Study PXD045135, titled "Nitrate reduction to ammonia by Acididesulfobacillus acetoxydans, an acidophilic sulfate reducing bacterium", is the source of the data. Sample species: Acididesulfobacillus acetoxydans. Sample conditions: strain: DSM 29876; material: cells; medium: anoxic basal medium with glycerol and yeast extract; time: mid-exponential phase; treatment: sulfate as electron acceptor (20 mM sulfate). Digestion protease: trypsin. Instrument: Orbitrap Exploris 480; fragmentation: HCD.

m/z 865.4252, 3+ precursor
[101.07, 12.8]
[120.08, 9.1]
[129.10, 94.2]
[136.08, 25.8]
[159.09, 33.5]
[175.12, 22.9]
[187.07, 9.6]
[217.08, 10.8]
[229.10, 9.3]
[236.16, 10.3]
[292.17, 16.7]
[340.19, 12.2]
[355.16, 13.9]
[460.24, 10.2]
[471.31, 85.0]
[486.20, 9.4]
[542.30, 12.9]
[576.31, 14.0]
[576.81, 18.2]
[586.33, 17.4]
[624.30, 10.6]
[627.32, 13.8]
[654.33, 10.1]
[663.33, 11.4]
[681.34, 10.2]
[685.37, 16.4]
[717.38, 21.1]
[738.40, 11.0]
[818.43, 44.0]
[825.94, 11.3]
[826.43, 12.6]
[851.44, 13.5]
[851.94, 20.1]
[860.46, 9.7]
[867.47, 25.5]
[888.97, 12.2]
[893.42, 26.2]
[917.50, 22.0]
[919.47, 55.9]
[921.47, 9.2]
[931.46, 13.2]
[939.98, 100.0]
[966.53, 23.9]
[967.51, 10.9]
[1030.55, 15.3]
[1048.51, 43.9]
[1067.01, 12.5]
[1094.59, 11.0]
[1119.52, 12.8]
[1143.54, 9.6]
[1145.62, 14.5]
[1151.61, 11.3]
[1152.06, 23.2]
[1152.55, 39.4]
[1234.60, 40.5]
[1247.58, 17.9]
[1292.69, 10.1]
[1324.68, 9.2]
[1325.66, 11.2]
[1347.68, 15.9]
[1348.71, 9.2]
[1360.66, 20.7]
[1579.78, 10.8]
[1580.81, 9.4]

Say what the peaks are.
  175.12 y1
  471.31 y4
  236.16 y4++
  586.33 y5
  717.38 y6
  818.43 y7
  919.47 y8
  460.24 y8++
  1048.51 y9
  1234.60 y10
  1347.68 y11
  1067.01 y18++
  1152.06 y20++
  292.17 b2
  893.42 b8
  1119.52 b10
  1247.58 b11
  624.30 b11++
  1360.66 b12
  1143.54 y20-NH3++
  187.07 int GE
  355.16 int PEQ
  654.33 int PEQLW
  101.07 immonium Q
  136.08 immonium Y
  159.09 immonium W

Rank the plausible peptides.
YKGLGEMNPEQLWETTMDPAKR - confident
Likely also present: KAGPSTPVEVQGLSEVPMAGETFDIVSDEKLAR/4 at m/z 865.20, with b6 542.30, b9 867.47, b10 966.53, b11 1094.59, y10 1145.62, b12 1151.61, y11 1292.69